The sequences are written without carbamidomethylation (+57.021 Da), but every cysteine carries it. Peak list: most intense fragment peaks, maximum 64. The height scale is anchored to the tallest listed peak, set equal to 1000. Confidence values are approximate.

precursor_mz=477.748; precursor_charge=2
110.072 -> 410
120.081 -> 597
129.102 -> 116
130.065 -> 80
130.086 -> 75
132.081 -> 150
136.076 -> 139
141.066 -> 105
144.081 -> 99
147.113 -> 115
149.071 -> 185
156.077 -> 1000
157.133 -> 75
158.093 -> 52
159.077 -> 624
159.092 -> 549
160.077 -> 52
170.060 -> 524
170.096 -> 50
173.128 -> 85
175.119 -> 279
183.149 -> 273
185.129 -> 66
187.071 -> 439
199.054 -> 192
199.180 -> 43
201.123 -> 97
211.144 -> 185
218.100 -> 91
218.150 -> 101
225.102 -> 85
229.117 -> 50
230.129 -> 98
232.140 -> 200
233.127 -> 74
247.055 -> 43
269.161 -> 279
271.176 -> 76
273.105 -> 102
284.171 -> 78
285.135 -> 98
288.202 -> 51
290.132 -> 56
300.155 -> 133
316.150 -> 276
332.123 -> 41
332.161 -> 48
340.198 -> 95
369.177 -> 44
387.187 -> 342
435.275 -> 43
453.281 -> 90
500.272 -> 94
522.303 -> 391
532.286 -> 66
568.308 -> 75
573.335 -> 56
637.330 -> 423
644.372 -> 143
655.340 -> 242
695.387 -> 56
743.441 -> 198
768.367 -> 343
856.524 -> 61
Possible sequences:
- DALSDLAIH (confidence 99%)
Modified residues: none; Molecular formula: C41H67N11O15; Monoisotopic mass: 953.4818 Da; Intensity explained: 39%; Backbone bonds with an ion: 7 of 8; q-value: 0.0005; Specificity: one end was not made by the enzyme; Residues whose order the peaks leave open: D1-A2
Fragment ions:
110.072 -> 410 "imm. H"
120.081 -> 597 "?"
129.102 -> 116 "?"
130.065 -> 80 "?"
130.086 -> 75 "?"
132.081 -> 150 "?"
136.076 -> 139 "?"
141.066 -> 105 "?"
144.081 -> 99 "?"
147.113 -> 115 "?"
149.071 -> 185 "?"
156.077 -> 1000 "y1"
157.133 -> 75 "?"
158.093 -> 52 "?"
159.077 -> 624 "a2"
159.092 -> 549 "?"
160.077 -> 52 "?"
170.060 -> 524 "?"
170.096 -> 50 "?"
173.128 -> 85 "?"
175.119 -> 279 "?"
183.149 -> 273 "?"
185.129 -> 66 "?"
187.071 -> 439 "b2"
199.054 -> 192 "?"
199.180 -> 43 "?"
201.123 -> 97 "?"
211.144 -> 185 "?"
218.100 -> 91 "?"
218.150 -> 101 "?"
225.102 -> 85 "?"
229.117 -> 50 "?"
230.129 -> 98 "?"
232.140 -> 200 "?"
233.127 -> 74 "?"
247.055 -> 43 "?"
269.161 -> 279 "y2"
271.176 -> 76 "?"
273.105 -> 102 "?"
284.171 -> 78 "?"
285.135 -> 98 "?"
288.202 -> 51 "?"
290.132 -> 56 "?"
300.155 -> 133 "b3"
316.150 -> 276 "LSD internal"
332.123 -> 41 "?"
332.161 -> 48 "?"
340.198 -> 95 "y3"
369.177 -> 44 "b4-H2O"
387.187 -> 342 "b4"
435.275 -> 43 "?"
453.281 -> 90 "y4"
500.272 -> 94 "?"
522.303 -> 391 "?"
532.286 -> 66 "?"
568.308 -> 75 "y5"
573.335 -> 56 "?"
637.330 -> 423 "y6-H2O"
644.372 -> 143 "?"
655.340 -> 242 "y6"
695.387 -> 56 "?"
743.441 -> 198 "?"
768.367 -> 343 "?"
856.524 -> 61 "?"

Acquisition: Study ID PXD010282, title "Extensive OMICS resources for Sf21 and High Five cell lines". Organisms in this study: Spodoptera frugiperda and Trichoplusia ni. Experimental condition: strain: Sf21; material: cells; extract: tryptic peptides, high pH reversed-phase prefractionated; method: MaxQuant Andromeda peak list, HCD FTMS. The proteins were cleaved with trypsin. The software merged each recognised isotope cluster into one peak at charge 1.